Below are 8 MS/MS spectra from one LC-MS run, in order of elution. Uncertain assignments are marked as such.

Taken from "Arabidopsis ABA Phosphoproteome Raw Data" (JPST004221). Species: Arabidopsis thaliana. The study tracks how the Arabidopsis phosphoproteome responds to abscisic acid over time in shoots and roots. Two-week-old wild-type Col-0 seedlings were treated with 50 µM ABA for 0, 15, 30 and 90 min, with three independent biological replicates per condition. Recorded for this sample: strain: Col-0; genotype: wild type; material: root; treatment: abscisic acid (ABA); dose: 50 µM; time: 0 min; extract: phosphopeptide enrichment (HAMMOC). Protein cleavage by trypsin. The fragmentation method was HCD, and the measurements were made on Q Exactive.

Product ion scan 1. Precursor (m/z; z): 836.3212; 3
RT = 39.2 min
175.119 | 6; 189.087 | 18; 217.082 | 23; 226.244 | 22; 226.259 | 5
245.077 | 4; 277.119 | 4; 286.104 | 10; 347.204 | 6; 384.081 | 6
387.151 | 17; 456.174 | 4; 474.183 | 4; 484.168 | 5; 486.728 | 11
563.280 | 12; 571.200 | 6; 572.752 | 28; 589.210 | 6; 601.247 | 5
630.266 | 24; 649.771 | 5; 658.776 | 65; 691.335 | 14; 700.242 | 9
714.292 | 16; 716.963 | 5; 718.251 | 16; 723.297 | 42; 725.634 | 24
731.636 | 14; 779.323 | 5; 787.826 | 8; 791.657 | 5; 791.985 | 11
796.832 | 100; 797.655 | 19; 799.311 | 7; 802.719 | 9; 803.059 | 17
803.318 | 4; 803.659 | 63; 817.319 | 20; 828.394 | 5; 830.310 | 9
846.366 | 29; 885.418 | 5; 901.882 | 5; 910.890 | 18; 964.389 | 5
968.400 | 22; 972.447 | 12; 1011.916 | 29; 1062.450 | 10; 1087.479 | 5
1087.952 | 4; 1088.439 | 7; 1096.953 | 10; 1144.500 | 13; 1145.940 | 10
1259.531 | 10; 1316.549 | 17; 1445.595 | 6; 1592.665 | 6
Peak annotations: 175.12 -> y1; 347.20 -> y3; 563.28 -> y5; 691.34 -> y6; 828.39 -> y7; 885.42 -> y8; 972.45 -> y9; 486.73 -> y9^2; 1087.48 -> y10; 1144.50 -> y11; 572.75 -> y11^2; 1259.53 -> y12; 630.27 -> y12^2; 1316.55 -> y13; 658.78 -> y13^2; 1445.60 -> y14; 723.30 -> y14^2; 1592.67 -> y15; 796.83 -> y15^2; 846.37 -> y16^2; 910.89 -> y17^2; 968.40 -> y18^2; 1011.92 -> y19^2; 1062.45 -> y20^2; 1145.94 -> y21^2; 217.08 -> b2; 384.08 -> b3; 649.77 -> y13-18^2; 714.29 -> y14-18^2; 787.83 -> y15-18^2; 901.88 -> y17-18^2; 1096.95 -> y21-98^2; 286.10 -> b3-98; 387.15 -> b4-98; 474.18 -> b5-98; 589.21 -> b6-98; 718.25 -> b7-98; 817.32 -> b8-98; 964.39 -> b9-98; 189.09 -> a2; 803.66 -> precursor-98^3; 830.31 -> precursor-18^3; 245.08 -> int(DE); 277.12 -> int(FE)
First choice: SES(ph)TSDEVFEGN(deam)GDSGHQSEATR
Estimated confidence: 90%
Other candidates: nothing close
Modified residues: phosphorylation on S3 and deamidation on N12 | Neutral mass: 2505.942 Da

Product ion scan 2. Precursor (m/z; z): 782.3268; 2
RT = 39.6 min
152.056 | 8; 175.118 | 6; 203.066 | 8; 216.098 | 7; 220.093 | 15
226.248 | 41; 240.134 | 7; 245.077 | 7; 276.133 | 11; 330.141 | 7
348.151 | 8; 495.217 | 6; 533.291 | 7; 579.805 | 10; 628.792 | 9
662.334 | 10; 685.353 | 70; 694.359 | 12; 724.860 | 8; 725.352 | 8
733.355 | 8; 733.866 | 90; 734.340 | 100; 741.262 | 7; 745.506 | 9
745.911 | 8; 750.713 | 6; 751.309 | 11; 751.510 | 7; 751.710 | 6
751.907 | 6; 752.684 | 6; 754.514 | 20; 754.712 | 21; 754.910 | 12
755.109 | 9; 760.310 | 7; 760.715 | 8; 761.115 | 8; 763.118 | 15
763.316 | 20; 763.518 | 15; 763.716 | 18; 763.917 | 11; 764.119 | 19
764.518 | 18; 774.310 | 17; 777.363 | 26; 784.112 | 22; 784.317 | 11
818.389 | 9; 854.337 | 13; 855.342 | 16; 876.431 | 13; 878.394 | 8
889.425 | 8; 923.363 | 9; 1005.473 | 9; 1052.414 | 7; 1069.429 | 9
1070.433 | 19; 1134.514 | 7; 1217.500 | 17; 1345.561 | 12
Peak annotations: 220.09 -> y2; 348.15 -> y3; 495.22 -> y4; 741.26 -> b6; 854.34 -> b7; 1069.43 -> b9; 203.07 -> y2-17; 330.14 -> y3-18; 923.36 -> b8-18
First choice: SRSS(ph)ENLSQFQSN
Estimated confidence: 30%
Other candidates: S(ph)RSSENLSQFQSN (25%); SRS(ph)SENLSQFQSN (25%)
Neutral mass: 1562.639 Da

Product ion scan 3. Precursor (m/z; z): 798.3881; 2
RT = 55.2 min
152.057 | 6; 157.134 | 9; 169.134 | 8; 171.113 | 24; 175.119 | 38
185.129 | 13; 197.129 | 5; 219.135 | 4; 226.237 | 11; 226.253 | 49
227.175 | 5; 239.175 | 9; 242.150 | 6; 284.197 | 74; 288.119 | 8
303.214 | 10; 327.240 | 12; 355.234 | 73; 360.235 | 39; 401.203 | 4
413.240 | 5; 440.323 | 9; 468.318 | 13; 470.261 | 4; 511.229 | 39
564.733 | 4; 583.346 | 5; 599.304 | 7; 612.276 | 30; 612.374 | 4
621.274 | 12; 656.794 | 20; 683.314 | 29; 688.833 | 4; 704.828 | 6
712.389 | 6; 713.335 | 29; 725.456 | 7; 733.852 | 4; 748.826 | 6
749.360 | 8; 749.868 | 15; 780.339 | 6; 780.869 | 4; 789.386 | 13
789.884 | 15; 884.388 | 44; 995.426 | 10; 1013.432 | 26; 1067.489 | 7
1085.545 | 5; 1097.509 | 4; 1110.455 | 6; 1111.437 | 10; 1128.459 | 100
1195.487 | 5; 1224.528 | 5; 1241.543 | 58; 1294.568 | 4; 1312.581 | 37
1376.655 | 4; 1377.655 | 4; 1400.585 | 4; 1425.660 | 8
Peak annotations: 175.12 -> y1; 303.21 -> y2; 360.24 -> y3; 511.23 -> y4; 612.28 -> y5; 683.31 -> y6; 884.39 -> y8; 1013.43 -> y9; 1128.46 -> y10; 564.73 -> y10^2; 1241.54 -> y11; 621.27 -> y11^2; 1312.58 -> y12; 656.79 -> y12^2; 1425.66 -> y13; 713.34 -> y13^2; 171.11 -> b2; 284.20 -> b3; 355.23 -> b4; 468.32 -> b5; 583.35 -> b6; 712.39 -> b7; 1085.55 -> b11; 995.43 -> y9-18; 1110.46 -> y10-18; 1111.44 -> y10-17; 1294.57 -> y12-18; 704.83 -> y13-17^2; 327.24 -> a4; 440.32 -> a5; 789.39 -> precursor-18^2; 157.13 -> int(LA-28); 185.13 -> int(LA); 227.18 -> int(IL); 413.24 -> int(LAID); 789.88 -> precursor-18^2 M+1
First choice: GILAIDESNATC(triox)GKR
Estimated confidence: 90%
Other candidates: nothing close
Modified residues: trioxidation on C12 | Neutral mass: 1594.762 Da

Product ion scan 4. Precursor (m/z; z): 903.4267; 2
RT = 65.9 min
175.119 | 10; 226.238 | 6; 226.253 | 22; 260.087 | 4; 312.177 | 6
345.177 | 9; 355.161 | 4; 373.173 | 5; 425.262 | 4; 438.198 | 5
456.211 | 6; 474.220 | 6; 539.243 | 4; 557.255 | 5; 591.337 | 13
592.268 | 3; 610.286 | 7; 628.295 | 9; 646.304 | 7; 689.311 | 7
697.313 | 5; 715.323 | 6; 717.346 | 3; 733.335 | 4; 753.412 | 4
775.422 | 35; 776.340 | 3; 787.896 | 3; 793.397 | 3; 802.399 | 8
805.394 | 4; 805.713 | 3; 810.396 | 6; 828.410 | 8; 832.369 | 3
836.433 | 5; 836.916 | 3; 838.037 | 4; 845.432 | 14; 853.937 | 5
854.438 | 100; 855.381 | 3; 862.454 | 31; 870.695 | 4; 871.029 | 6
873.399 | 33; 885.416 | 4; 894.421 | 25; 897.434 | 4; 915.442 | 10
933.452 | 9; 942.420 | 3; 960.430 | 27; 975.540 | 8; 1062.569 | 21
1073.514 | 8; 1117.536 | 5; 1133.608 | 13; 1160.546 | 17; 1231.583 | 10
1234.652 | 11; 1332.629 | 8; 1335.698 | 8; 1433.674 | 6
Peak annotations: 175.12 -> y1; 312.18 -> y2; 425.26 -> y3; 689.31 -> y5; 776.34 -> y6; 873.40 -> y7; 960.43 -> y8; 1073.51 -> y9; 1160.55 -> y10; 1231.58 -> y11; 1332.63 -> y12; 1433.67 -> y13; 717.35 -> y13^2; 802.40 -> y15^2; 260.09 -> b3; 373.17 -> b4; 474.22 -> b5; 646.30 -> b7; 733.34 -> b8; 933.45 -> b10; 1117.54 -> b12; 591.34 -> y5-98; 775.42 -> y7-98; 855.38 -> y7-18; 862.45 -> y8-98; 942.42 -> y8-18; 975.54 -> y9-98; 1062.57 -> y10-98; 1133.61 -> y11-98; 1234.65 -> y12-98; 1335.70 -> y13-98; 753.41 -> y15-98^2; 793.40 -> y15-18^2; 355.16 -> b4-18; 456.21 -> b5-18; 557.26 -> b6-18; 628.30 -> b7-18; 715.32 -> b8-18; 828.41 -> b9-18; 915.44 -> b10-18; 345.18 -> a4; 854.44 -> precursor-98^2; 894.42 -> precursor-18^2
First choice: SN(deam)GLTTASLSPSPS(ph)LHR
Estimated confidence: 90%
Other candidates: nothing close
Modified residues: deamidation on N2 and phosphorylation on S14 | Neutral mass: 1804.839 Da

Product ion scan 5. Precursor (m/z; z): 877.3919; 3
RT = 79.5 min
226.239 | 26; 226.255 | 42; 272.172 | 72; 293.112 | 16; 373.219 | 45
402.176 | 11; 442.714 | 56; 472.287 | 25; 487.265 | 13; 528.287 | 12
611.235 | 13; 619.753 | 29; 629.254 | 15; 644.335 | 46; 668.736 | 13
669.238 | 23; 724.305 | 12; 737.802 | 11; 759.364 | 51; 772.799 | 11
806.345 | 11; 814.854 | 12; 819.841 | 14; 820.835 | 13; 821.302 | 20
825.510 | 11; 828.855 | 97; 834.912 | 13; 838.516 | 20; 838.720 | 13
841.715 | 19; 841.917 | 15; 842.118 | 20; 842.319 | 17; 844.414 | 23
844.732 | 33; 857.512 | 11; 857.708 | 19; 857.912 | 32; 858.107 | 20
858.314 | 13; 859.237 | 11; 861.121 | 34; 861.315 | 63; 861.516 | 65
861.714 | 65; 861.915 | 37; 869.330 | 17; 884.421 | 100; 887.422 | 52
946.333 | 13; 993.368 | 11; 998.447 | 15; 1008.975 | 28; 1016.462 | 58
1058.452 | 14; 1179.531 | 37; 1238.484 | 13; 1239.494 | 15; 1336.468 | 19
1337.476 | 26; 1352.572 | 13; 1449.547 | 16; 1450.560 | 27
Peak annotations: 272.17 -> y2; 528.29 -> y4; 884.42 -> y8; 442.71 -> y8^2; 1058.45 -> y21^2; 844.73 -> precursor-98^3
First choice: WGISAPPEN(deam)GAGPSVS(ph)SAPGSDQQPR
Estimated confidence: 40%
Other candidates: WGISAPPENGAGPSVS(ph)SAPGSDQQPR at M+1 (10%)
Neutral mass: 2629.154 Da

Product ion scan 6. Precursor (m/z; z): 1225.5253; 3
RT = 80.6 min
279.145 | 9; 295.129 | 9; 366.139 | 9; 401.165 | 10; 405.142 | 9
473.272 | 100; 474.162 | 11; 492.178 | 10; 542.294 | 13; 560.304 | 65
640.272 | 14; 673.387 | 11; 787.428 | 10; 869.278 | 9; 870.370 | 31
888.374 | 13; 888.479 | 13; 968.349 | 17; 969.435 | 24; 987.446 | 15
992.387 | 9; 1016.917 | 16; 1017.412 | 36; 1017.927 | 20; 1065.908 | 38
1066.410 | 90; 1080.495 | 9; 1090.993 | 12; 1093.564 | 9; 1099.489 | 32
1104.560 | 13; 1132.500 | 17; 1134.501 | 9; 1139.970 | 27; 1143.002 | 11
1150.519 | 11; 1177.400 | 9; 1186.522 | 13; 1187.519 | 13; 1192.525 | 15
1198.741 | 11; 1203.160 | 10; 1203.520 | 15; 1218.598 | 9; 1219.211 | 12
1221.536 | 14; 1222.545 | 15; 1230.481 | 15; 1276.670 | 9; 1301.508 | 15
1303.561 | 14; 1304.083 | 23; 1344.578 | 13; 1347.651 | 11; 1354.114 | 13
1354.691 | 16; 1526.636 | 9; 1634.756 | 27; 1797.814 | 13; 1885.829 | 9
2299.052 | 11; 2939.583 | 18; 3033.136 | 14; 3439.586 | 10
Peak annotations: 473.27 -> y4; 560.30 -> y5; 673.39 -> y6; 787.43 -> y7; 888.48 -> y8; 1104.56 -> y10; 1218.60 -> y11; 1347.65 -> y12; 1634.76 -> y15; 1797.81 -> y16; 1099.49 -> y20^2; 1143.00 -> y21^2; 1186.52 -> y22^2; 1303.56 -> y24^2; 405.14 -> b3; 869.28 -> b7; 968.35 -> b8; 1230.48 -> b10; 1301.51 -> b11; 542.29 -> y5-18; 1090.99 -> y20-17^2; 1134.50 -> y21-17^2; 1344.58 -> y25-17^2; 474.16 -> b4-98; 870.37 -> b8-98; 969.44 -> b9-98; 1132.50 -> b10-98; 1203.52 -> b11-98; 401.17 -> int(SPSE)
First choice: M(ox)EQS(ph)PEAVVYASSPSESYGTEENSETNLSPQTK at M+2
Estimated confidence: 75%
Other candidates: M(ox)EQSPEAVVYASS(ph)PSESYGTEENSETNLSPQTK at M+2 (10%); M(ox)EQSPEAVVY(ph)ASSPSESYGTEENSETNLSPQTK at M+2 (10%)
Neutral mass: 3673.554 Da (M+2 peak)

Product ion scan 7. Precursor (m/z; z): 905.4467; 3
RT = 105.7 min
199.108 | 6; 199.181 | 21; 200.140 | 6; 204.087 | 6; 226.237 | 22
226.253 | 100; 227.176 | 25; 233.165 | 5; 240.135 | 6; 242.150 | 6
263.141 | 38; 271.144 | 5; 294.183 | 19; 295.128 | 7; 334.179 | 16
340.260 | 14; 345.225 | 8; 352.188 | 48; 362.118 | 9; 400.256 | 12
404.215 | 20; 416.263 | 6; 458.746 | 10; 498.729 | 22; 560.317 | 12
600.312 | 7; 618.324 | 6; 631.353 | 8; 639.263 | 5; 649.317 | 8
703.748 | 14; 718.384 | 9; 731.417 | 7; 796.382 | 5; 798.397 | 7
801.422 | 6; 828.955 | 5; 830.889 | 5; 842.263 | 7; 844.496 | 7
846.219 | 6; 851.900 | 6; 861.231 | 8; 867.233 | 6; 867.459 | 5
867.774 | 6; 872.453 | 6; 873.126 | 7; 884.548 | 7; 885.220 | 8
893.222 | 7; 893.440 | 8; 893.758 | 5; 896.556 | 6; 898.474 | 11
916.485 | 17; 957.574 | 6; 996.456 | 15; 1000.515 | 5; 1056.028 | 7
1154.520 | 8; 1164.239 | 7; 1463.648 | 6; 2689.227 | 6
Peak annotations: 345.23 -> y3; 416.26 -> y4; 560.32 -> y6; 631.35 -> y7; 718.38 -> y8; 996.46 -> y10; 498.73 -> y10^2; 1154.52 -> y12; 227.18 -> b2; 340.26 -> b3; 844.50 -> b9; 957.57 -> b10; 801.42 -> y9-98; 898.47 -> y10-98; 199.18 -> a2; 872.45 -> precursor-98^3; 242.15 -> int(AGI)
First choice: LILFGGATALEGNSGGTGTPT(ph)SAGSAGIR at M+1
Estimated confidence: 40%
Other candidates: LILFGGATALEGNSGGTGT(ph)PTSAGSAGIR at M+1 (40%)
Neutral mass: 2713.318 Da (M+1 peak)

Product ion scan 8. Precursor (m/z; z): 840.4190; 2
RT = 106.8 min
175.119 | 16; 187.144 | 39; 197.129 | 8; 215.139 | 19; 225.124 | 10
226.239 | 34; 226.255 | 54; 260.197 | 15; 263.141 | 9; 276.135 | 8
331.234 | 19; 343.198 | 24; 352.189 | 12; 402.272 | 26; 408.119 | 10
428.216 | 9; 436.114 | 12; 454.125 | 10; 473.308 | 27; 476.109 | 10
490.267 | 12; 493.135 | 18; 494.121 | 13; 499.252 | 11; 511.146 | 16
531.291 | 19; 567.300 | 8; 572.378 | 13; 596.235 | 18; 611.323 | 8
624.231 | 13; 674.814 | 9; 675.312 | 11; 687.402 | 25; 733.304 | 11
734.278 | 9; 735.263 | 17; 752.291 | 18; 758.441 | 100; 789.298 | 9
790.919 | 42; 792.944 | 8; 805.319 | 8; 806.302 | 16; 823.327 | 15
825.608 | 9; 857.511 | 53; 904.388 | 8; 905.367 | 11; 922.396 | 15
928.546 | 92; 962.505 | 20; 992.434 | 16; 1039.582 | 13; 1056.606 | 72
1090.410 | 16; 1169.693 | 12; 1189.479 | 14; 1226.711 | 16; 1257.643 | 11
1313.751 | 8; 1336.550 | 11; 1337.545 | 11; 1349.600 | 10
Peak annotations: 260.20 -> y2; 331.23 -> y3; 402.27 -> y4; 473.31 -> y5; 572.38 -> y6; 687.40 -> y7; 758.44 -> y8; 857.51 -> y9; 928.55 -> y10; 1056.61 -> y11; 1169.69 -> y12; 1226.71 -> y13; 1313.75 -> y14; 454.13 -> b4; 511.15 -> b5; 624.23 -> b6; 752.29 -> b7; 823.33 -> b8; 922.40 -> b9; 1349.60 -> b14; 1039.58 -> y11-17; 436.11 -> b4-18; 493.14 -> b5-18; 494.12 -> b5-17; 734.28 -> b7-18; 735.26 -> b7-17; 805.32 -> b8-18; 806.30 -> b8-17; 904.39 -> b9-18; 905.37 -> b9-17; 596.24 -> a6
First choice: QC(triox)SSGLQAVADVAAAIK
Estimated confidence: 85%
Other candidates: nothing close
Modified residues: trioxidation on C2 | Neutral mass: 1678.823 Da